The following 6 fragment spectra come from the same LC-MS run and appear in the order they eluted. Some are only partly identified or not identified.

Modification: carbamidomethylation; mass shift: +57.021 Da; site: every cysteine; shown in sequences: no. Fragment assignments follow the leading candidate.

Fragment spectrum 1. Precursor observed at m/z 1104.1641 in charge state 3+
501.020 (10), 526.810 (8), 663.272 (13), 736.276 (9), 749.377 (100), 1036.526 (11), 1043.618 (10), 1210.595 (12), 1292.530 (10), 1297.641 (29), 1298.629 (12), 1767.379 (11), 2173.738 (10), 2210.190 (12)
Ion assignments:
* 749.377 = y7
* 1036.526 = y10
* 1210.595 = y12
* 1297.641 = y13
* 1292.530 = b14
Peptide candidates:
* SSSSHVSSSSSGQSSSVSSSSVSSSSTVPSSTTTR selected as M+1 | toss-up, 60%

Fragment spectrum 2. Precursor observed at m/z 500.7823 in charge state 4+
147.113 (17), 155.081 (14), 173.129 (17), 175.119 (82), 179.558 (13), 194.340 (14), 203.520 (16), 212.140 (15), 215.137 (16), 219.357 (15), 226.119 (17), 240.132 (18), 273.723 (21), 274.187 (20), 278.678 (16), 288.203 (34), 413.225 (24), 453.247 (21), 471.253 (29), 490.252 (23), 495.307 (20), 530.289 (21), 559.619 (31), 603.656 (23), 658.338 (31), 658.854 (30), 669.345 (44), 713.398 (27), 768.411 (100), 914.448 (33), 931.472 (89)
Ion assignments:
* 175.119 = y1
* 413.225 = y3
* 669.345 = y5
* 768.411 = y6
* 931.472 = y7
* 530.289 = y8^2+
* 658.854 = y11^2+
* 471.253 = b4
* 914.448 = y7-NH3
* 453.247 = b4-H2O
Peptide candidates:
* VNKEIVSGLKYVQQTHR selected as M+1 | near certain, 99%
Share of listed intensity explained: 53%; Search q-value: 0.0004

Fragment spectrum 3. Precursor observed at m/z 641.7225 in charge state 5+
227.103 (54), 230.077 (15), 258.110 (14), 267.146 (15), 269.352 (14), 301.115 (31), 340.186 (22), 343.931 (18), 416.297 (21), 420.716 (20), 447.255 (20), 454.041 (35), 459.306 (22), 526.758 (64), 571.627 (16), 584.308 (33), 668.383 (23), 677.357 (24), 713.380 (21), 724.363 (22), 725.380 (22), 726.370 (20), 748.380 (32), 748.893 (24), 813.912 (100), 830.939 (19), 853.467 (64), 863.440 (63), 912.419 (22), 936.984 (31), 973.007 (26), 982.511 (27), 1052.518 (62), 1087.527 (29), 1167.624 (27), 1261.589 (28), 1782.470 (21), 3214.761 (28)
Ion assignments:
* 459.306 = y4
* 853.467 = y8
* 982.511 = y9
* 1167.624 = y11
* 677.357 = y12^2+
* 813.912 = y15^2+
* 863.440 = y16^2+
* 936.984 = y17^2+
* 584.308 = b6
* 267.146 = b3-H2O
* 912.419 = b9-H2O
* 230.077 = int(ND)
* 258.110 = int(QE)
* 301.115 = int(NDA)
Peptide candidates:
* GVQEVACVSVNDAFVMAAWGKEHGAEGKVR selected as M+3 | likely, 65%
* GVQEVACVSVN[Deamidated]DAFVMAAWGKEHGAEGKVR selected as M+2 | long shot, 25%
Taxon: Salmo salar

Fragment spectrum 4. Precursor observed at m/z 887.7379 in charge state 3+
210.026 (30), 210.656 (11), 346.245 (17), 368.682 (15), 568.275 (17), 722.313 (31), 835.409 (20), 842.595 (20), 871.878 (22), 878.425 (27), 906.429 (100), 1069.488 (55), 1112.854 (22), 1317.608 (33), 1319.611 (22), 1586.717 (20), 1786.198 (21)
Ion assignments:
* 346.245 = y3
* 1317.608 = y10
* 722.313 = b6
* 835.409 = b7
* 906.429 = b8
* 1069.488 = b9
Peptide candidates:
* FTSRDDLAYCLNCFCNLYAKK selected as M+2 | long shot, 35%
* FTSRDDLAYCLNCFCN[Deamidated]LYAKK selected as M+1 | long shot, 25%
* FTSRDDLAYCLN[Deamidated]CFCNLYAKK selected as M+1 | long shot, 25%
Taxon: Salmo salar

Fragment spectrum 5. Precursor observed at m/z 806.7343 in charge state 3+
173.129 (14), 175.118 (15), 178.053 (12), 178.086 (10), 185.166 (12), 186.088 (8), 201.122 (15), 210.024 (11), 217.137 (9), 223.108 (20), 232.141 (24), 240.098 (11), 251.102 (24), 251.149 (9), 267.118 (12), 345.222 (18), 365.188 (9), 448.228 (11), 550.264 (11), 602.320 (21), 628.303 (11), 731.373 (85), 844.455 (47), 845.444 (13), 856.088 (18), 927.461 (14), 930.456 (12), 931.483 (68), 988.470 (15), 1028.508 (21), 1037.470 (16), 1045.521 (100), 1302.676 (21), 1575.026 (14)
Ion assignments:
* 175.118 = y1
* 232.141 = y2
* 345.222 = y3
* 602.320 = y5
* 731.373 = y6
* 844.455 = y7
* 931.483 = y8
* 1045.521 = y9
* 1302.676 = y12
* 251.102 = b2
* 1028.508 = y9-NH3
* 628.303 = b11-H2O^2+
* 223.108 = a2
* 173.129 = int(TV-CO)
* 186.088 = int(QG)
* 201.122 = int(TV)
* 251.149 = int(HL)
Peptide candidates:
* YSMQLNHLQGTVNSLEQELGR selected as M+1 | very likely, 95%
Share of listed intensity explained: 71%; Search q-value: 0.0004; Taxon: Salmo salar

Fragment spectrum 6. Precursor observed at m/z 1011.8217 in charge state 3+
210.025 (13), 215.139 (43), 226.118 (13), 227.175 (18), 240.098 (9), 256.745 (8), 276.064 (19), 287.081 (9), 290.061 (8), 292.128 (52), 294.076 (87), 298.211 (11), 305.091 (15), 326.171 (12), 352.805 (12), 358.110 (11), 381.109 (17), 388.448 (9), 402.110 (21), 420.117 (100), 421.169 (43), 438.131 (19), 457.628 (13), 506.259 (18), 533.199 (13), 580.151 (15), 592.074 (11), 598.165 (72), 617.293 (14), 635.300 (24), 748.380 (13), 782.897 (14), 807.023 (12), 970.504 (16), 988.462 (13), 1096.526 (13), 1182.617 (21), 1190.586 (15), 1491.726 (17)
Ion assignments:
* 294.076 = y2
* 381.109 = y3
* 438.131 = y4
* 598.165 = y5
* 215.139 = b2
* 506.259 = b4
* 635.300 = b5
* 748.380 = b6
* 1491.726 = b13
* 276.064 = y2-H2O
* 420.117 = y4-H2O
* 580.151 = y5-H2O
* 1190.586 = y21-H2O^2+
* 617.293 = b5-H2O
* 227.175 = int(IL)
* 287.081 = int(CGS-H2O)
* 292.128 = int(YQ)
* 298.211 = int(LLA)
* 305.091 = int(CGS)
* 421.169 = int(YQE)
Peptide candidates:
* TLYQEILNKTN[Deamidated]GDYEKILLALCGSDC selected as M+1 | likely, 75%
* TLYQEILN[Deamidated]KTNGDYEKILLALCGSDC selected as M+1 | long shot, 15%
Taxon: Salmo salar

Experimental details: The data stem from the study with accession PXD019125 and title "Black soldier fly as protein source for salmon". Species: Salmo salar. Recorded for this sample: material: skin mucus; time: 7 weeks of feeding. Enzymatic digestion was performed using trypsin. The instrument was Q Exactive, and the fragmentation method was HCD.